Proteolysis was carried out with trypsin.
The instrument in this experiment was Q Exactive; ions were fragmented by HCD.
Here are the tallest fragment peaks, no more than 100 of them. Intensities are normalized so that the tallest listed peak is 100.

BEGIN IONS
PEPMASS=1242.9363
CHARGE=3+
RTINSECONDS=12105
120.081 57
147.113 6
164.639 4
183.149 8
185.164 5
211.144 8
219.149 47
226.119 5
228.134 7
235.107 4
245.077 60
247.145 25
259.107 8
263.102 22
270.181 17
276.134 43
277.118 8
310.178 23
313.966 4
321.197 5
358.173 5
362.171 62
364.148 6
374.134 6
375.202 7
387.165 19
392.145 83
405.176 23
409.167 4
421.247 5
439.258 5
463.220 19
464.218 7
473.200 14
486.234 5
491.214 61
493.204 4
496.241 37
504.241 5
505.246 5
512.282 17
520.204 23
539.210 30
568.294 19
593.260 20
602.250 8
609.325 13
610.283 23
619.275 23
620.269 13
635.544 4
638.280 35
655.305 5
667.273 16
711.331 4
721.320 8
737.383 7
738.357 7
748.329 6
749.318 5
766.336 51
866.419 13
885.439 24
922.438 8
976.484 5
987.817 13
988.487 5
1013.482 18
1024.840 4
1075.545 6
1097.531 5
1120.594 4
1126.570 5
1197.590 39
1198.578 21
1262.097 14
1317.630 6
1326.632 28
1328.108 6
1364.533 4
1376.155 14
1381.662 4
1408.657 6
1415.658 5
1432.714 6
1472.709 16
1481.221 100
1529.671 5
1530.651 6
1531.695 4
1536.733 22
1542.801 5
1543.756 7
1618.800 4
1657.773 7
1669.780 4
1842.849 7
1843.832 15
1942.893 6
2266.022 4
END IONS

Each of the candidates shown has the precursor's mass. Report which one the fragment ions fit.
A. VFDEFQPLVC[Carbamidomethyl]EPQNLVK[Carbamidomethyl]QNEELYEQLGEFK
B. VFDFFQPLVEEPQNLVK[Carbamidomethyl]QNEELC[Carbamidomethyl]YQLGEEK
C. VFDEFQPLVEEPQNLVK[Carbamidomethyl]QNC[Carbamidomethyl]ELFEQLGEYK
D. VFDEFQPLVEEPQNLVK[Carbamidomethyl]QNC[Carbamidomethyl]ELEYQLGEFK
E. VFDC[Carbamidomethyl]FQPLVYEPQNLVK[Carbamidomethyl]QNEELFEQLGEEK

Option C: VFDEFQPLVEEPQNLVK[Carbamidomethyl]QNC[Carbamidomethyl]ELFEQLGEYK. The counts of b and y ions that match are 15 for A, 5 for B, 26 for C, 21 for D and 3 for E.

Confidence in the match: 0.85
Peak identities: 147.113 y1; 310.178 y2; 496.241 y4; 609.325 y5; 737.383 y6; 866.419 y7; 1013.482 y8; 1126.570 y9; 1415.658 y11; 1529.671 y12; 1657.773 y13; 1842.849 y14; 1197.590 y19^2+; 1262.097 y20^2+; 1326.632 y21^2+; 1376.155 y22^2+; 1432.714 y23^2+; 1481.221 y24^2+; 1618.800 y26^2+; 247.145 b2; 362.171 b3; 491.214 b4; 638.280 b5; 766.336 b6; 976.484 b8; 1075.545 b9; 1317.630 y21-H2O^2+; 1472.709 y24-NH3^2+; 1536.733 y25-NH3^2+; 473.200 b4-H2O; 620.269 b5-H2O; 748.329 b6-H2O; 749.318 b6-NH3; 219.149 a2; 463.220 a4; 610.283 a5; 183.149 int PL-CO; 211.144 int PL; 226.119 int QP; 228.134 int NL; 235.107 int FD-CO; 245.077 int DE; 259.107 int EF-H2O; 263.102 int FD; 276.134 int FQ; 277.118 int EF; 374.134 int FDE-H2O; 387.165 int EFQ-H2O; 392.145 int FDE; 405.176 int EFQ; 439.258 int PLVE; 520.204 int DEFQ; 539.210 int FDEF; 568.294 int PLVEE; 120.081 imm(F)